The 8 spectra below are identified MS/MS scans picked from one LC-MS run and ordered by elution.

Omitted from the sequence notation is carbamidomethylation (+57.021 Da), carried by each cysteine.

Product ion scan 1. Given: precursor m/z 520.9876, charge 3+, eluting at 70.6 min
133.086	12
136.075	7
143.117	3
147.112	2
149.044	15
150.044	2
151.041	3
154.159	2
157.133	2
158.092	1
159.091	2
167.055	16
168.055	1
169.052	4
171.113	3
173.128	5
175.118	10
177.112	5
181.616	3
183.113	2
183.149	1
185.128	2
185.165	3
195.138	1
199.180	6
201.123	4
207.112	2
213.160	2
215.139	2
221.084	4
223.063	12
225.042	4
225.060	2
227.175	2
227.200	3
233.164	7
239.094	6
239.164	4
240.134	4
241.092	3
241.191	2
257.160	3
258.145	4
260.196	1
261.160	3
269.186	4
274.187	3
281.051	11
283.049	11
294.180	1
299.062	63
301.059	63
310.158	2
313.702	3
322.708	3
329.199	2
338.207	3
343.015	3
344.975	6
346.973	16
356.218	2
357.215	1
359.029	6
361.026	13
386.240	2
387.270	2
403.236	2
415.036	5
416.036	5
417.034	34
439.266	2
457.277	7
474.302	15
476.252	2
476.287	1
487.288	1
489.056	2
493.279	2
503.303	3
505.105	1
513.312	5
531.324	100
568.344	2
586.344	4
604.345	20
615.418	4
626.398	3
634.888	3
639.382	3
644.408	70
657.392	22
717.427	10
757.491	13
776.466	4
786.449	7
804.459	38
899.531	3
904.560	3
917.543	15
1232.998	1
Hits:
1. TVKGTVAFIIGSLVR (prob. 0.99)
Mass error: +0.7 ppm
Cleavages seen: 11 of 14
Fragment matches: internal-VA-28 143.117 | y(1)-17 158.092 | internal-VA 171.113 | a(2) 173.128 | y(1) 175.118 | b(2)-18 183.113 | internal-LV-28 185.165 | internal-II-28 199.180 | b(2) 201.123 | internal-LV 213.160 | internal-II 227.175 | internal-FI-28 233.164 | internal-GTV-18 240.134 | y(2)-17 257.160 | internal-GTV 258.145 | internal-FI 261.160 | y(2) 274.187 | y(6)-18^2 313.702 | y(6)^2 322.708 | b(7)^2 329.199 | internal-GSLV 357.215 | b(4) 386.240 | y(3) 387.270 | y(4)-17 457.277 | y(4) 474.302 | b(5) 487.288 | y(5)-18 513.312 | y(5) 531.324 | b(6)-18 568.344 | y(6)-18 626.398 | b(7)-18 639.382 | y(6) 644.408 | b(7) 657.392 | y(7) 757.491 | a(8) 776.466 | b(8)-18 786.449 | b(8) 804.459 | b(9)-18 899.531 | y(8) 904.560 | b(9) 917.543

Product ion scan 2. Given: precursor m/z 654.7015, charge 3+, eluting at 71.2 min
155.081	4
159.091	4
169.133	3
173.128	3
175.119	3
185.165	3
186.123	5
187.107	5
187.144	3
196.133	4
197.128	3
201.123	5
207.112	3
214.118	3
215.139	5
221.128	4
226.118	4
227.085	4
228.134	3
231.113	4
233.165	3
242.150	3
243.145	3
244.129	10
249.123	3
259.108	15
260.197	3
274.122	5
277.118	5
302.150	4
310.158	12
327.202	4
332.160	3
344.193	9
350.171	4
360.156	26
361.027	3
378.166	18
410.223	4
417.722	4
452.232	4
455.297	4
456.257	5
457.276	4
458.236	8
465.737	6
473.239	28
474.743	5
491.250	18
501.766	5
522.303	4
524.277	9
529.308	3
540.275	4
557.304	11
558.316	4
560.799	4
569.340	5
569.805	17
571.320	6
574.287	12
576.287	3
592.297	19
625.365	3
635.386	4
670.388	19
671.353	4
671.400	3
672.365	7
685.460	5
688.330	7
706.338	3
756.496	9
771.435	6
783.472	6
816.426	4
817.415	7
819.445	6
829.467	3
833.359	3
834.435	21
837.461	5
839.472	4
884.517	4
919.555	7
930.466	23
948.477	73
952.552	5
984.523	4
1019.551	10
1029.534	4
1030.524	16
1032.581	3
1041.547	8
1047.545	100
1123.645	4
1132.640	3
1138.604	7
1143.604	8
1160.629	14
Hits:
1. ICIVGAGPAGFYAAQLILK (prob. 0.90)
Mass error: +0.9 ppm
Cleavages seen: 8 of 18
Organism: Drosophila melanogaster
Fragment matches: y(3)^2 187.144 | y(2) 260.197 | b(2) 274.122 | b(7) 671.353 | y(6) 685.460 | y(7) 756.496 | y(8) 919.555 | y(10) 1123.645

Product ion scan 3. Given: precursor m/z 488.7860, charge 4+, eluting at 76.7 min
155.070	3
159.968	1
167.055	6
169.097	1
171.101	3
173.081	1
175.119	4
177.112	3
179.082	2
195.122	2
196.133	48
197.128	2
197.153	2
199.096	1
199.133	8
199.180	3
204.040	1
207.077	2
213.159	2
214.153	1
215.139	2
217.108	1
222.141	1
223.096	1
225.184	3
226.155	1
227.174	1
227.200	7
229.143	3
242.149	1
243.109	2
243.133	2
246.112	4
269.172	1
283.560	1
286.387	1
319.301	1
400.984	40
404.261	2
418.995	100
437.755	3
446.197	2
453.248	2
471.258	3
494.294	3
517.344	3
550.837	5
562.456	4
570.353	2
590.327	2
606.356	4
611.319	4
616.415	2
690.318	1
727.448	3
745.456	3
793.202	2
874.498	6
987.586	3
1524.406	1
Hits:
1. TKFYALQILEEVIKTR (prob. 0.90)
Mass error: +0.3 ppm
Cleavages seen: 9 of 15
Organism: Drosophila melanogaster
Fragment matches: y(1) 175.119 | y(3) 404.261 | y(7)^2 437.755 | y(8)^2 494.294 | y(4) 517.344 | y(9)^2 550.837 | y(10)-17^2 606.356 | b(5) 611.319 | y(5) 616.415 | y(6)-18 727.448 | y(6) 745.456 | y(7) 874.498 | y(8) 987.586

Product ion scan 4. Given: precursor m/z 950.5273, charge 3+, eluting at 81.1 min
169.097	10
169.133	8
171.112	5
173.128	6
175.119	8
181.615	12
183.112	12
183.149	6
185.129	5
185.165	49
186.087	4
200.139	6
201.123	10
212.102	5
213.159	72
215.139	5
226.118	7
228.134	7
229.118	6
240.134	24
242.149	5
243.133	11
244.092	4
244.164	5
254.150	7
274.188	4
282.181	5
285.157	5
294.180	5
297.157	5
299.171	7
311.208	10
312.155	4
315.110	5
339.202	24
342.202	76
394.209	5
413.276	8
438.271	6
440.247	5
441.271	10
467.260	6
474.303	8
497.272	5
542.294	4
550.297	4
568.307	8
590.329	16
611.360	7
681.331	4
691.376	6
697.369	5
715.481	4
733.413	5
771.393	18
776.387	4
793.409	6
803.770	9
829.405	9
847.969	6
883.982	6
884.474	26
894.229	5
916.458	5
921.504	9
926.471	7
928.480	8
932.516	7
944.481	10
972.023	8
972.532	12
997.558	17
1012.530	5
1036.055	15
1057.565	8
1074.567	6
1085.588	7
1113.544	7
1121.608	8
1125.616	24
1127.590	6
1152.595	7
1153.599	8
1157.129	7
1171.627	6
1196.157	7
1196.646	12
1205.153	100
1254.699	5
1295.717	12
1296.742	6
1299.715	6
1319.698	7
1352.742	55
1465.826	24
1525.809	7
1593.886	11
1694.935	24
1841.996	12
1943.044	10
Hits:
1. VLEVPAAVQTFTQLGGIQIICHSLVR (prob. 0.99)
Mass error: -1.1 ppm
Cleavages seen: 20 of 25
Organism: Drosophila melanogaster
Fragment matches: internal-PA 169.097 | internal-AV 171.112 | internal-SL-28 173.128 | y(1) 175.119 | internal-SL-18 183.112 | a(2) 185.165 | internal-VQ-28 200.139 | internal-SL 201.123 | b(2) 213.159 | internal-LE-28 215.139 | internal-VQ 228.134 | internal-EV 229.118 | internal-PAA 240.134 | internal-QL 242.149 | internal-LE 243.133 | y(2) 274.188 | internal-AVQ 299.171 | internal-VPAA 339.202 | b(3) 342.202 | a(4) 413.276 | b(4) 441.271 | internal-PAAVQ 467.260 | y(4) 474.303 | internal-PAAVQT 568.307 | y(5) 611.360 | y(13)^2 733.413 | y(6) 771.393 | y(15)^2 847.969 | y(7) 884.474 | y(16)^2 921.504 | y(17)^2 972.023 | y(17)^2 isotope 972.532 | y(8) 997.558 | y(18)^2 1036.055 | y(19)^2 1085.588 | y(9) 1125.616 | y(22)-18^2 1196.157 | y(22)-17^2 1196.646 | y(22)^2 1205.153 | y(23)^2 1254.699 | y(11) 1295.717 | y(12) 1352.742 | y(13) 1465.826 | y(14) 1593.886 | y(15) 1694.935 | y(16) 1841.996 | y(17) 1943.044

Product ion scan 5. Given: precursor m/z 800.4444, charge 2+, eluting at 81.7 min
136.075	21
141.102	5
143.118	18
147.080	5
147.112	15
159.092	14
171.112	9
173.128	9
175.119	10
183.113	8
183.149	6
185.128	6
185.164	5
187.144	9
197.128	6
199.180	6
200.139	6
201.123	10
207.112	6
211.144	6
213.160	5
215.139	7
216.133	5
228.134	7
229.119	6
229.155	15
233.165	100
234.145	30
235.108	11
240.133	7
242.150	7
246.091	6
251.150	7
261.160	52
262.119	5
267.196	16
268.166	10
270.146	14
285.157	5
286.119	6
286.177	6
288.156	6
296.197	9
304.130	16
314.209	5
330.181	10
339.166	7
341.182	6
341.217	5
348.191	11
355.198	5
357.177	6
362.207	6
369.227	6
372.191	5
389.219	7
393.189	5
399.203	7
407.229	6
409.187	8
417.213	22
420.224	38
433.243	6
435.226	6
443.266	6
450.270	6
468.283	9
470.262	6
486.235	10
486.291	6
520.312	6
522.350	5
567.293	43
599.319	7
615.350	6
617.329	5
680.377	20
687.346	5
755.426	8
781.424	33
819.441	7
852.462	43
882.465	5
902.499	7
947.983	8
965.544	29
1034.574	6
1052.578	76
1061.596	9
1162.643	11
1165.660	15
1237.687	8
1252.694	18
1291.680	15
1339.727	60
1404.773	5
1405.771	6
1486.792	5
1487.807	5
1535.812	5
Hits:
1. IFSSLSLATLFWSK (prob. 0.99)
Mass error: +2.1 ppm
Cleavages seen: 13 of 13
Organism: Drosophila melanogaster
Fragment matches: y(1) 147.112 | imm. W 159.092 | internal-SL-28 173.128 | internal-SL-18 183.113 | internal-LA 185.128 | internal-TL-28 187.144 | internal-TL-18 197.128 | internal-SL 201.123 | internal-FS-28 207.112 | internal-TL 215.139 | y(2)-18 216.133 | a(2) 233.165 | y(2) 234.145 | internal-FS 235.108 | b(2) 261.160 | internal-LAT-18 268.166 | internal-SSL-18 270.146 | internal-LAT 286.177 | internal-SSL 288.156 | internal-LSL-18 296.197 | internal-LSL 314.209 | b(3)-18 330.181 | b(3) 348.191 | internal-TLF 362.207 | a(4) 407.229 | b(4)-18 417.213 | y(3) 420.224 | internal-ATLF 433.243 | b(4) 435.226 | y(4) 567.293 | b(6)-18 617.329 | y(5) 680.377 | y(6) 781.424 | y(7) 852.462 | b(9)-18 902.499 | y(8) 965.544 | y(9)-18 1034.574 | y(9) 1052.578 | b(11)-18 1162.643 | y(10) 1165.660 | y(11) 1252.694 | y(12) 1339.727 | y(13) 1486.792 | y(13) isotope 1487.807
Probably mixed in: GLSTFMVEMIETSGIIRTATDK (3+), giving b(2) 171.112 | y(10) 1061.596 | y(12) 1291.680 | y(13) 1404.773 | y(14) 1535.812

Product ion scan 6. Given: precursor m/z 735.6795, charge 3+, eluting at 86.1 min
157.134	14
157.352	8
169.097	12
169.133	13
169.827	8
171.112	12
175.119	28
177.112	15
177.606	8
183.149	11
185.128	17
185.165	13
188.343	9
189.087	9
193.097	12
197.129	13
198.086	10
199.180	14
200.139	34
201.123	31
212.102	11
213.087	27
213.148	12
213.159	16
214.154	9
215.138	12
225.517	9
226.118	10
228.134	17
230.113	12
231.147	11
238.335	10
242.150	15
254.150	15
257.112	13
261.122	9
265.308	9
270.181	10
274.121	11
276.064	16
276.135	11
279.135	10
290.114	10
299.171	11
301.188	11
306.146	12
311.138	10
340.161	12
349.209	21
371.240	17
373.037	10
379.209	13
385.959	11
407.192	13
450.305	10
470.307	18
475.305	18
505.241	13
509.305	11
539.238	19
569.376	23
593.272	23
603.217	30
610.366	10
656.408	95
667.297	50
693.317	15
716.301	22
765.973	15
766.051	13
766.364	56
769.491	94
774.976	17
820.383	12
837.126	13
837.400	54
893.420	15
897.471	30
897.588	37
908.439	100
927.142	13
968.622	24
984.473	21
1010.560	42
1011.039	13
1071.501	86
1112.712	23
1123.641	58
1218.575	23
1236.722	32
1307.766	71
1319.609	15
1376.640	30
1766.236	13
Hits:
1. DCGGAAAILGTFYAAVQCGFR (prob. 0.99)
Mass error: +1.1 ppm
Cleavages seen: 14 of 20
Organism: Drosophila melanogaster
Fragment matches: y(1) 175.119 | internal-AAV 242.150 | b(2) 276.064 | internal-AVQ 299.171 | internal-GTF 306.146 | y(3) 379.209 | y(4) 539.238 | b(7) 603.217 | y(5) 667.297 | b(8) 716.301 | y(6) 766.364 | y(7)-17 820.383 | y(7) 837.400 | y(8) 908.439 | y(9) 1071.501 | y(10) 1218.575 | y(11) 1319.609 | y(12) 1376.640

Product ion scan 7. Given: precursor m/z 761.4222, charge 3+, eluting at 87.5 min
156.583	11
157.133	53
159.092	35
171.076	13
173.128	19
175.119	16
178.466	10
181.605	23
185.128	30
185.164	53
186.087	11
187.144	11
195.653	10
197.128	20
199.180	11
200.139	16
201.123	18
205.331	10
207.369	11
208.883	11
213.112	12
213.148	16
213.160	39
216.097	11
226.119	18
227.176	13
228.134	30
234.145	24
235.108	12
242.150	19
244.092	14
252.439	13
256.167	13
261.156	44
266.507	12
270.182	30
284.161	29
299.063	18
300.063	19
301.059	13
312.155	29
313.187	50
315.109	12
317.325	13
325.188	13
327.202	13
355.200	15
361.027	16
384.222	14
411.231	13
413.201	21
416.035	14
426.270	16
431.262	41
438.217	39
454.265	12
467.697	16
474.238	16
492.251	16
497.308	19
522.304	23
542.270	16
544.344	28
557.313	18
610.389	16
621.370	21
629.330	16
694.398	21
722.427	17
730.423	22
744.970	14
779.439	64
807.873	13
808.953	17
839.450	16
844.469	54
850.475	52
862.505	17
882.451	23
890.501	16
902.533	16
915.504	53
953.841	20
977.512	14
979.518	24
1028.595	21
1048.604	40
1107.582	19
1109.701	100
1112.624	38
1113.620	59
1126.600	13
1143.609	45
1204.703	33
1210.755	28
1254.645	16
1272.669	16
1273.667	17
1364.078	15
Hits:
1. IVGLSTALANAQDLANWLGINK (prob. 0.90)
Mass error: +0.8 ppm
Cleavages seen: 10 of 21
Organism: Drosophila melanogaster
Fragment matches: imm. W 159.092 | a(2) 185.164 | b(2) 213.160 | internal-ALA 256.167 | y(2) 261.156 | b(3) 270.182 | y(4) 431.262 | y(5) 544.344 | y(6) 730.423 | y(7) 844.469 | y(8) 915.504 | y(9) 1028.595 | y(10) 1143.609

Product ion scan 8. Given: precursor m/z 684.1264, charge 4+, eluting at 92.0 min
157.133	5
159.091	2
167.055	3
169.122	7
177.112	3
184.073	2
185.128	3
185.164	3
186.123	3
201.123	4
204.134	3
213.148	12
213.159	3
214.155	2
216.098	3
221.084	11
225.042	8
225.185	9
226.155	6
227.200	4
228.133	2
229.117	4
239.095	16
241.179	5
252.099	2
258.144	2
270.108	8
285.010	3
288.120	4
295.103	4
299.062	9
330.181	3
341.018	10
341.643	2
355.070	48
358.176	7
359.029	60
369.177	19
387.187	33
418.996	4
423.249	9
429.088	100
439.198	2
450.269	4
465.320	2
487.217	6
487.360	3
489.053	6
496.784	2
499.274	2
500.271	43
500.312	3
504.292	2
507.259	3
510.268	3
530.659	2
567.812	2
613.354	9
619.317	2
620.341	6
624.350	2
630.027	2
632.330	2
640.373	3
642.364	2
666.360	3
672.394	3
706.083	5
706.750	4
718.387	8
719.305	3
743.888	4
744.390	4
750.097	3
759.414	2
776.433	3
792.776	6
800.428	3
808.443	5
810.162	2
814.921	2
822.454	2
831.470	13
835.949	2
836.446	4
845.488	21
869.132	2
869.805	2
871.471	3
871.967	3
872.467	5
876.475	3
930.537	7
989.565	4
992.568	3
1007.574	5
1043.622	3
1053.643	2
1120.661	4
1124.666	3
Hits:
1. (-17.03)-QFVEMTKARIEGLLAAFPKLMTAGK (prob. 0.90)
Mass error: +0.3 ppm
Cleavages seen: 12 of 24
Organism: Drosophila melanogaster
Fragment matches: y(2)-18 186.123 | y(2) 204.134 | y(3)-17 258.144 | a(3) 330.181 | b(3) 358.176 | y(8)^2 423.249 | b(4) 487.217 | y(9)^2 496.784 | y(5) 507.259 | y(11)^2 567.812 | y(6) 620.341 | y(19)^3 672.394 | y(20)^3 706.083 | b(6) 719.305 | b(13)^2 743.888 | b(13)^2 isotope 744.390 | y(22)^3 792.776 | b(14)^2 800.428 | b(15)^2 835.949 | b(15)^2 isotope 836.446 | y(8) 845.488 | b(16)^2 871.471 | b(16)^2 isotope 871.967 | b(16)^2 2nd isotope 872.467 | y(9) 992.568

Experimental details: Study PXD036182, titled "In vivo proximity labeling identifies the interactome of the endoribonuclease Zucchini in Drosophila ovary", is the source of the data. Taxonomy: Drosophila melanogaster. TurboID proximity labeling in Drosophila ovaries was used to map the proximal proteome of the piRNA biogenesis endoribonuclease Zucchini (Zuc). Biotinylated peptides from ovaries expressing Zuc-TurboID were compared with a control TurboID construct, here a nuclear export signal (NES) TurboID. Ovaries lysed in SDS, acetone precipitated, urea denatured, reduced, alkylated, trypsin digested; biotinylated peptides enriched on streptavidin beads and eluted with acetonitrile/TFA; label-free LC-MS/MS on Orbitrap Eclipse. The protease used was trypsin. Mass spectrometer: Orbitrap Eclipse. Fragmentation method: HCD.